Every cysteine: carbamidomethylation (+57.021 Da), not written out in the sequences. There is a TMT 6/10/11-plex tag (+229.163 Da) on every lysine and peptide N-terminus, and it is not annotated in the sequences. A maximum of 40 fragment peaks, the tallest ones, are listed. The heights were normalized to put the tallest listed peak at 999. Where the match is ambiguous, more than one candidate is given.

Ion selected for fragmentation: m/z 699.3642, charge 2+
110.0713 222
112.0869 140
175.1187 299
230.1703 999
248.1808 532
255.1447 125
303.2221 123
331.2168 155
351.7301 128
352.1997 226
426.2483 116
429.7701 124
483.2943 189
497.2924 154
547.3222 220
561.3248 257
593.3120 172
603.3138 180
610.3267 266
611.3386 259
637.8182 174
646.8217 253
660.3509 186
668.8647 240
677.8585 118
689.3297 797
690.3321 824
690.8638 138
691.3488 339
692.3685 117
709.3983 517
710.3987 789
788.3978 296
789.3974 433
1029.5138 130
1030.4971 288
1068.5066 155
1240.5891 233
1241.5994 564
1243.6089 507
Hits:
1. TNEDVPSGPPR (very high)
Elemental formula: C56[13C]4H97N16[15N]O21; Theoretical neutral mass: 1396.7149 Da; Explained intensity: 35%; Bond coverage: 5 of 10; Protein: Receptor-type tyrosine-protein phosphatase delta (PTPRD, P23468); Protein's organism: Homo sapiens; Measured neutral mass: 1396.714 Da
Assigned peaks: {"immonium R-NH3": 112.0869, "y1": 175.1187, "whole tag": 230.1703, "y2-NH3": 255.1447, "a1": 303.2221, "b1": 331.2168, "y3-NH3": 352.1997, "y4": 426.2483, "y6": 610.3267, "b4": 689.3297, "y7-NH3": 692.3685, "y7": 709.3983, "b5": 788.3978}

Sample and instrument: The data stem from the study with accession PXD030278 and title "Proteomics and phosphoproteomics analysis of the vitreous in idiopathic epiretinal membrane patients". Taxonomy: Homo sapiens. The sample: material: vitreous humor. enzyme=trypsin. Tandem mass spectra were obtained on Orbitrap Exploris 480 by means of HCD fragmentation.